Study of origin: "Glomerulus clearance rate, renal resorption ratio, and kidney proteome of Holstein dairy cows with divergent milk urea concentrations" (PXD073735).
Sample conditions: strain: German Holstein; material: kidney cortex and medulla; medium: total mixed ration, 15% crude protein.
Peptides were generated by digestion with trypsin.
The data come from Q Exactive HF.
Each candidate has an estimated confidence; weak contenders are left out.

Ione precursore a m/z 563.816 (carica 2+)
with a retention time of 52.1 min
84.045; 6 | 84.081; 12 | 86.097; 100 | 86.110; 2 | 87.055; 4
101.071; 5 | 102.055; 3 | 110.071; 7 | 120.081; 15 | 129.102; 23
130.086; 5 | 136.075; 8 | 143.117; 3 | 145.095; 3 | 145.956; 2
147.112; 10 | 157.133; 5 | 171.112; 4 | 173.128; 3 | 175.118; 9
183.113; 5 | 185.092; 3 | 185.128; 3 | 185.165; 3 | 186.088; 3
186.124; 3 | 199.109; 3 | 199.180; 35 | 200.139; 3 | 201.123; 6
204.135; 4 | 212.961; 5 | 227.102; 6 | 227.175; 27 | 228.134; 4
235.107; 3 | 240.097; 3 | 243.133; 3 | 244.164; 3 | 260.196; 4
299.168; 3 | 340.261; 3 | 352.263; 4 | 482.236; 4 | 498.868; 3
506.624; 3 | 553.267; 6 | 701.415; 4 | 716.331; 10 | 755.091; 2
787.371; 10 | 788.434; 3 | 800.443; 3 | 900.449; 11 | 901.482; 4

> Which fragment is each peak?
y1 +R = 175.118, y4 +YSG = 482.236, y5 +A = 553.267, y6 +Y = 716.331, y7 +A = 787.371, y8 +L = 900.449, b2 +LL = 227.175, b3 +L = 340.261, a2 = 199.180, int(LA-CO) = 157.133, int(LA) = 185.128, int(AY) = 235.107, L/I immonium = 86.097, Y immonium = 136.075

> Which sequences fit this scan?
LLLAYAYSGR
Match probability: 99%
Runners-up: nothing close